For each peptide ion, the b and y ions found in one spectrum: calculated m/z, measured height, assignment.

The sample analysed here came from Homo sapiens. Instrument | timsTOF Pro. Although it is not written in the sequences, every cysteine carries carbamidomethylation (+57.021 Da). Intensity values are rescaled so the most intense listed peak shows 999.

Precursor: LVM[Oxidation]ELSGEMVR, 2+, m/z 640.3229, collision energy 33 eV
(360.1952 582) [b3] | (489.2378 895) [b4] | (591.2919 999) [y5] | (678.3239 817) [y6] |
(791.4080 539) [y7] | (920.4506 764) [y8] | (1067.4860 721) [y9]

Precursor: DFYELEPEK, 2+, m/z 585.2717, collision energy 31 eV
(263.1026 803) [b2] | (373.2082 784) [y3] | (615.3348 854) [y5] | (744.3774 999) [y6] |
(907.4407 626) [y7] | (1054.5092 619) [y8]

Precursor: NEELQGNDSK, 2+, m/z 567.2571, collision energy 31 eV
(373.1354 999) [b3] | (520.2361 443) [y5] | (648.2947 626) [y6] | (761.3788 542) [y7] |
(890.4214 345) [y8] | (1019.4640 577) [y9]

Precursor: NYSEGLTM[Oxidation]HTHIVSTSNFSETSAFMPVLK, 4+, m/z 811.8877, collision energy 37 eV
(260.1969 604) [y2] | (365.1456 151) [b3] | (456.3181 417) [y4] | (497.2755 668) [y9++] |
(551.2096 791) [b5] | (587.3585 496) [y5] | (664.2937 151) [b6] | (700.8168 762) [b12++] |
(734.4269 431) [y6] | (750.3510 999) [b13++] | (805.4641 654) [y7] | (873.4244 402) [y16++] |
(887.9069 554) [b16++] | (892.4961 733) [y8] | (912.3768 474) [b8] | (944.9283 661) [b17++] |
(979.5006 395) [y18++] | (993.5438 604) [y9] | (1018.4625 805) [b18++] | (1061.9785 575) [b19++] |
(1122.5863 439) [y10] | (1209.6184 546) [y11]

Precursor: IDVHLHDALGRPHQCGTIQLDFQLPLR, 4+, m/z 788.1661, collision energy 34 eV
(385.2558 657) [y3] | (498.3398 677) [y4] | (565.3218 999) [y9++] | (578.3297 388) [b5] |
(614.3333 408) [b11++] | (626.3984 631) [y5] | (731.3891 447) [b13++] | (773.4669 743) [y6] |
(795.4184 579) [b14++] | (830.4155 500) [b7] | (888.4938 500) [y7] | (901.4526 283) [b8] |
(903.9445 592) [b16++] | (913.4725 861) [y15++] | (954.4683 861) [b17++] | (961.9989 513) [y16++] |
(1001.5778 598) [y8] | (1011.0103 631) [b18++] | (1014.5367 368) [b9] | (1068.5602 638) [y18++] |
(1071.5582 506) [b10] | (1075.0397 703) [b19++] | (1129.6365 355) [y9] | (1189.0951 572) [b21++] |
(1383.2007 572) [b24++] | (1400.7897 164) [y12]

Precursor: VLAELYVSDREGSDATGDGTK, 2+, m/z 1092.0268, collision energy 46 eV
(305.1819 999) [y3] | (578.2780 556) [y6] | (649.3151 547) [y7] | (689.3868 460) [b6] |
(1193.5393 539) [y12] | (1275.6580 782) [b11]

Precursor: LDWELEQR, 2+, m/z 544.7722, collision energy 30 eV
(303.1775 536) [y2] | (415.1976 500) [b3] | (432.2201 999) [y3] | (544.2402 316) [b4] |
(545.3042 683) [y4] | (657.3243 654) [b5] | (674.3468 478) [y5] | (860.4261 955) [y6] |
(975.4531 896) [y7]

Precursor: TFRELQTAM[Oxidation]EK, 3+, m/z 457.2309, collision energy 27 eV
(405.2245 592) [b3] | (423.1908 999) [y3] | (534.2671 903) [b4] | (561.2846 784) [y9++] |
(595.2756 574) [y5] | (647.3511 180) [b5] | (723.3342 317) [y6]

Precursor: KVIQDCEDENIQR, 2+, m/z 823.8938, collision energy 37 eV
(303.1775 365) [y2] | (341.2547 481) [b3] | (416.2616 153) [y3] | (530.3045 729) [y4] |
(584.3402 999) [b5] | (659.3471 465) [y5] | (903.4166 148) [y7] | (988.4404 317) [b8] |
(1063.4473 391) [y8] | (1178.4742 365) [y9] | (1306.5328 122) [y10] | (1419.6169 301) [y11]